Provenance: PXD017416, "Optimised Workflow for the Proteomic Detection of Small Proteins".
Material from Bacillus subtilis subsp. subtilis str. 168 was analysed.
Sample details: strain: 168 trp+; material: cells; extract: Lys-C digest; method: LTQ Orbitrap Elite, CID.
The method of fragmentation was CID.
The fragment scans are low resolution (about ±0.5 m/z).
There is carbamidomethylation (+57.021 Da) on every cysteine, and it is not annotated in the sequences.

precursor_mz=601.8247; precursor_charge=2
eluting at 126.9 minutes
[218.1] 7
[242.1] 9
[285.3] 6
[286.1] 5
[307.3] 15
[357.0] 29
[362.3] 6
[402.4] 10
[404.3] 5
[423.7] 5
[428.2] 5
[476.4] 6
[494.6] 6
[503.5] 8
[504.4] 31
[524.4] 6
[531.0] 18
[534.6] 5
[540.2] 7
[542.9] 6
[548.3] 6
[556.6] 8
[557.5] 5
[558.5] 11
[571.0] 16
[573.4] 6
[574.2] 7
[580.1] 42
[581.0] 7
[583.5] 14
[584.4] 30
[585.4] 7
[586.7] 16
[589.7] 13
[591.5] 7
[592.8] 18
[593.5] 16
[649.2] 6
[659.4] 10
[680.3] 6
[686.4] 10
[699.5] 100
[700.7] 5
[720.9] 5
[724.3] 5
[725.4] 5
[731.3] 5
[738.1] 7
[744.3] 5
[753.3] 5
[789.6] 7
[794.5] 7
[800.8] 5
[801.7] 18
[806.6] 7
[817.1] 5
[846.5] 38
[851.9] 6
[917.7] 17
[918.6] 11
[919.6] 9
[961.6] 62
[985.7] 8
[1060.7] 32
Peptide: [+43.0058]-VVDFPAELAAK [0.85]; alternatively another sequence or form [0.15]
Mods: carbamylation on the N-terminus
Chemical formula: C55H87N13O17
Backbone bonds with an ion: 6 of 10
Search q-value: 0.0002
Organism: Bacillus subtilis
Ions assigned: y2+ 218.1, y4+ 402.4, y7+ 699.5, y8+ 846.5, y9+ 961.6, y10+ 1060.7, y10++ 531.0, b2+ 242.1, b3+ 357.0, b4+ 504.4, b7+ 801.7, b9+ 985.7, y6-H2O+ 584.4, b5-H2O+ 583.5, a4+ 476.4, a5+ 573.4, precursor-H2O++ 592.8